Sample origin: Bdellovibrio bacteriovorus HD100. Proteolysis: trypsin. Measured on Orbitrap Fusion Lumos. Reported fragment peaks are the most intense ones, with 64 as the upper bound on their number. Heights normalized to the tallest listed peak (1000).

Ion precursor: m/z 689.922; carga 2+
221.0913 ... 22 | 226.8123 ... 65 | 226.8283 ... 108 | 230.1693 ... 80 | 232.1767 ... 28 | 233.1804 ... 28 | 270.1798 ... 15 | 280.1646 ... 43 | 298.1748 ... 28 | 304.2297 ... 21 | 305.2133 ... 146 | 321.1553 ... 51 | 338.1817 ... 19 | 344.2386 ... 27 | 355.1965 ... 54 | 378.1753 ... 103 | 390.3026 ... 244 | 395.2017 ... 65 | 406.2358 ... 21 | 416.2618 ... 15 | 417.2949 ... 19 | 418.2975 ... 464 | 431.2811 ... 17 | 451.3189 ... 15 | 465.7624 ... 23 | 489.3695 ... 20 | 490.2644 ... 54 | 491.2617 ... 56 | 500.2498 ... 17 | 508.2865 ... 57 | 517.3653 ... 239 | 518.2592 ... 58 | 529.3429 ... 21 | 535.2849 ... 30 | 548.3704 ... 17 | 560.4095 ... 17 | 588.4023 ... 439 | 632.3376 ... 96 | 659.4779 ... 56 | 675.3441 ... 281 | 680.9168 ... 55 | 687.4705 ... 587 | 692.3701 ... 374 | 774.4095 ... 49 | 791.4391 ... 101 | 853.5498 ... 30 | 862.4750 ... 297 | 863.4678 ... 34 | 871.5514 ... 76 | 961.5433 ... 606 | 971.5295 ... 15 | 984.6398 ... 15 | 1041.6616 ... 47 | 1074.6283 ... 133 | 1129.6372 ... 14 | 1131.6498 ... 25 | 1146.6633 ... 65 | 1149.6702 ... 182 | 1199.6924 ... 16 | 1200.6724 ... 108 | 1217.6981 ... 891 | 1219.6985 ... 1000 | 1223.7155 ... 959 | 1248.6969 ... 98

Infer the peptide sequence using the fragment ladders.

Neutral mass 1377.829 Da (precursor m/z 689.922, 2+).

Starting from water plus a proton (19.018), the y series reads from the C-terminus:
y2 338.1817: +319.1639 = possibly R + Y (order not shown)
y3 395.2017: +57.0200 = G
y4 508.2865: +113.0848 = L/I
y6 692.3701: +184.0836 = possibly P + S (order not shown)
y7 791.4391: +99.0690 = V
y8 862.4750: +71.0359 = A
y9 961.5433: +99.0683 = V
Last y ion to whole peptide (MH+): 417.29 = L/I with the terminal +304.21

b ions read from the N-terminal end; the starting point is a proton (1.007):
b1 418.2975: +417.2902 = L/I with the terminal +304.21
b2 517.3653: +99.0678 = V
b3 588.4023: +71.0370 = A
b4 687.4705: +99.0682 = V
b6 871.5514: +184.0809 = possibly P + S (order not shown)
b7 984.6398: +113.0884 = L/I
b8 1041.6616: +57.0218 = G
From: last b ion; to: whole peptide (MH+ - H2O); difference: 319.16 = possibly R + Y (order not shown)

What the steps support is (+304.21)-LVAV[gap 184.0809]LG[gap 319.1639]; they leave the rest open. I and L are not distinguished.

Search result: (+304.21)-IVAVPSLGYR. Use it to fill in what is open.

184.0809 Da is PS, whose residues add up to 184.085.
319.1639 Da is YR, whose residues add up to 319.164.
Total: 1377.830 Da calculated, 1377.829 Da from the precursor.

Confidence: near certain
Labelled peaks: {"int(GY)": 221.0913, "int(VAV)": 270.1798, "int(PSL-H2O)": 280.1646, "int(PSL)": 298.1748, "cleaved tag": 305.2133, "y2-NH3": 321.1553, "y2": 338.1817, "int(AVPS)": 355.1965, "y3-NH3": 378.1753, "a1": 390.3026, "y3": 395.2017, "b1": 418.2975, "a2": 489.3695, "y4-NH3": 491.2617, "y4": 508.2865, "b2": 517.3653, "int(PSLGY)": 518.2592, "a3": 560.4095, "b3": 588.4023, "a4": 659.4779, "y6-NH3": 675.3441, "precursor-H2O 2+": 680.9168, "b4": 687.4705, "y6": 692.3701, "y7-NH3": 774.4095, "y7": 791.4391, "b6-H2O": 853.5498, "y8": 862.4750, "b6": 871.5514, "y9": 961.5433, "b7": 984.6398, "b8": 1041.6616}